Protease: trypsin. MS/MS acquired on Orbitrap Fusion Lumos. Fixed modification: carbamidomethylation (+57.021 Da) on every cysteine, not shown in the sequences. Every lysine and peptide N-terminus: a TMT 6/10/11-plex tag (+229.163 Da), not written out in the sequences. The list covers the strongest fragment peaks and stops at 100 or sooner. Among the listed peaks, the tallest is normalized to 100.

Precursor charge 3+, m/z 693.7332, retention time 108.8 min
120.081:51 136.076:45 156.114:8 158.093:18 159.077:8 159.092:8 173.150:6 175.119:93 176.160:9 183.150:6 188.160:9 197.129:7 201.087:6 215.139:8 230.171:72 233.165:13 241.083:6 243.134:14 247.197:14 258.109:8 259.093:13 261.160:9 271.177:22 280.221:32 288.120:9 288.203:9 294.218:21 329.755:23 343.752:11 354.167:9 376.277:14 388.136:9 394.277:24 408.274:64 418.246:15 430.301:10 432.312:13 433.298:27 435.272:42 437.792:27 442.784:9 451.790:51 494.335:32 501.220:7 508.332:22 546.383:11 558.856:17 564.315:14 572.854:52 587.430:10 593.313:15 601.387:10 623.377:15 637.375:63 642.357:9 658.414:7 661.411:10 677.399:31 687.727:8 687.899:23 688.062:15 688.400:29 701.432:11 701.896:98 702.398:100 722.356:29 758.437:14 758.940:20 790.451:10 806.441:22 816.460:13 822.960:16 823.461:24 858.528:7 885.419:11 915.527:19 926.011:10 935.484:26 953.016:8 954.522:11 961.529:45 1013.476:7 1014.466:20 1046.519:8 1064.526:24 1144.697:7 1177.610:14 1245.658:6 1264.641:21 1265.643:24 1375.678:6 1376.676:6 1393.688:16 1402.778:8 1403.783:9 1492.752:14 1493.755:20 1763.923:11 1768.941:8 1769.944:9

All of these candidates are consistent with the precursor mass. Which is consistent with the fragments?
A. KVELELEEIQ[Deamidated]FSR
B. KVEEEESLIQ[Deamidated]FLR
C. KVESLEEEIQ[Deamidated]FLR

C: KVESLEEEIQ[Deamidated]FLR. b and y ions matched in the spectrum: 9 for A, 17 for B and 25 for C.

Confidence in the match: near certain
Peak assignments: 120.081: immonium F, 158.093: y1-NH3, 175.119: y1, 215.139: internal LE-CO, 230.171: tag ion, 233.165: internal FL-CO, 241.083: internal EE-H2O, 243.134: internal LE, 259.093: internal EE, 261.160: internal FL, 271.177: y2-NH3, 288.203: y2, 294.218: b1^2+, 343.752: b2^2+, 388.136: internal EEE, 408.274: b3^2+, 418.246: y3-NH3, 435.272: y3, 442.784: b4-H2O^2+, 451.790: b4^2+, 501.220: internal LEEE, 508.332: b5^2+, 564.315: y4, 572.854: b6^2+, 587.430: b1, 637.375: b7^2+, 677.399: y5, 687.727: p-H2O^3+, 688.062: p-H2O^3+ isotope, 688.400: p-H2O^3+ 2nd isotope, 701.896: b8^2+, 702.398: b8^2+ isotope, 758.437: b9^2+, 758.940: b9^2+ isotope, 806.441: y6, 822.960: b10^2+, 823.461: b10^2+ isotope, 935.484: y7, 1046.519: y8-H2O, 1064.526: y8, 1144.697: b6, 1177.610: y9, 1264.641: y10, 1265.643: y10 isotope, 1375.678: y11-H2O, 1376.676: y11-H2O isotope, 1393.688: y11, 1402.778: b8, 1403.783: b8 isotope, 1492.752: y12, 1493.755: y12 isotope